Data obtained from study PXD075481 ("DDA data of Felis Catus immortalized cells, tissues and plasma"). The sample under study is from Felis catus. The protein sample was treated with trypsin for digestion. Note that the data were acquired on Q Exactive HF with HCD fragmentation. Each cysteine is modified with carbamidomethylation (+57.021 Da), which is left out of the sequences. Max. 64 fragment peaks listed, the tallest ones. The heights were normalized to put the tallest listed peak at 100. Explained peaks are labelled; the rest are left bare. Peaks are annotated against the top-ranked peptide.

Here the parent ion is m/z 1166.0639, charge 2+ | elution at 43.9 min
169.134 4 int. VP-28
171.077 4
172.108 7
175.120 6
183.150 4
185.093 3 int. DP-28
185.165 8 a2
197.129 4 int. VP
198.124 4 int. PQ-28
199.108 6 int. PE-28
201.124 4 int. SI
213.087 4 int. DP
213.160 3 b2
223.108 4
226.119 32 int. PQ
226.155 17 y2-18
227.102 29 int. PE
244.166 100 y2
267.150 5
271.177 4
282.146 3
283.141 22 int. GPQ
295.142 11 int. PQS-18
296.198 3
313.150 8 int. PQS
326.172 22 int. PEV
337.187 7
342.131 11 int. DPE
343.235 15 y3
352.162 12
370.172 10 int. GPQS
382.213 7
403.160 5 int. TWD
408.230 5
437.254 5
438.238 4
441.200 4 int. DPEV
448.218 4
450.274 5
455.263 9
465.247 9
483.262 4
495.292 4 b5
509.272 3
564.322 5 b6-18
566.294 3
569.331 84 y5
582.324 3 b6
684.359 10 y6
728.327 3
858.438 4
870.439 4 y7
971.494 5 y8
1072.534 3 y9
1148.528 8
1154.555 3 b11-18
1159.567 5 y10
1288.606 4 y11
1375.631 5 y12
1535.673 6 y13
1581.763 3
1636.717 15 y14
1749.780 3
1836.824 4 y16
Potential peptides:
#1 LVGPQSITCSESTTWDPEVPK: very strong
Modifications: only the fixed ones | Theoretical neutral mass: 2330.1100 Da | Mass error: +1.4 ppm | Bonds covered: 15 of 20 | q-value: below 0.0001 | Order not fixed by the main ion series: L1-V2, G3-Q5, P17-E18, P20-K21